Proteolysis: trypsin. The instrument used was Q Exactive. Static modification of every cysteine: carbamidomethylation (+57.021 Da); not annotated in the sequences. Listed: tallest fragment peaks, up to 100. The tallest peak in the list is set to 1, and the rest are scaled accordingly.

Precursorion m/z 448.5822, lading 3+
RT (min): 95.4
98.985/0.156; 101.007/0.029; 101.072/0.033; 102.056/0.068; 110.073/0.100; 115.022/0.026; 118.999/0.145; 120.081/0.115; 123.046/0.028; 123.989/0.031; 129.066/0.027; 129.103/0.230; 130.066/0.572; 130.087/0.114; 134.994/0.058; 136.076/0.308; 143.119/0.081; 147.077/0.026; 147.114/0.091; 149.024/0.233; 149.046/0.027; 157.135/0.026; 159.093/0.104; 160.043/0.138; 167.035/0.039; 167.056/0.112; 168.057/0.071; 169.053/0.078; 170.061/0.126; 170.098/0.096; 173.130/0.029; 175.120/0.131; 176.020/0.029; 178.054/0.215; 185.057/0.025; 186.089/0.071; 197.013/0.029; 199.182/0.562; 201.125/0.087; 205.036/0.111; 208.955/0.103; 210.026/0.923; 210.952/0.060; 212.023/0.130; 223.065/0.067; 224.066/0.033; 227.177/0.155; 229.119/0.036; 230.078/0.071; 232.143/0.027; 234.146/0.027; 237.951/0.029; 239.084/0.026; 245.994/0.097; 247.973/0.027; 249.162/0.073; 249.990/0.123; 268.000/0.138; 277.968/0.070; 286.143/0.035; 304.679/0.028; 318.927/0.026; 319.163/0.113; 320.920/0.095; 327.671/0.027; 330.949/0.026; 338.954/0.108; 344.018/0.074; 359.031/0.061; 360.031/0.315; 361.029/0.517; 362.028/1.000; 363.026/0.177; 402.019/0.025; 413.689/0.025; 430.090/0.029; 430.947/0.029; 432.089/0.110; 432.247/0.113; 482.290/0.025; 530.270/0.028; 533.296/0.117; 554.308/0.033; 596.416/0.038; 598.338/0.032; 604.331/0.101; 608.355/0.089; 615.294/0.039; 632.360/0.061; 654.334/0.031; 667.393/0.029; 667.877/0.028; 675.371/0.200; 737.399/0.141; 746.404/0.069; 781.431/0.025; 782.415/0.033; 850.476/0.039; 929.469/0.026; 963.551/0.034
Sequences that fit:
* LIGQWAAATLGDK [99%]
Modified residues: none
Formula: C61H98N16O18
Backbone bonds with an ion: 8 of 12
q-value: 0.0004
Neutral mass: 1342.725 Da
Assignments: 147.114: y_1 | 319.163: y_3 | 432.247: y_4 | 533.296: y_5 | 604.331: y_6 | 675.371: y_7 | 746.404: y_8 | 227.177: b_2 | 598.338: b_5 | 129.103: y_1-H2O | 130.087: y_1-NH3 | 199.182: a_2 | 101.072: Imm-Q | 159.093: Imm-W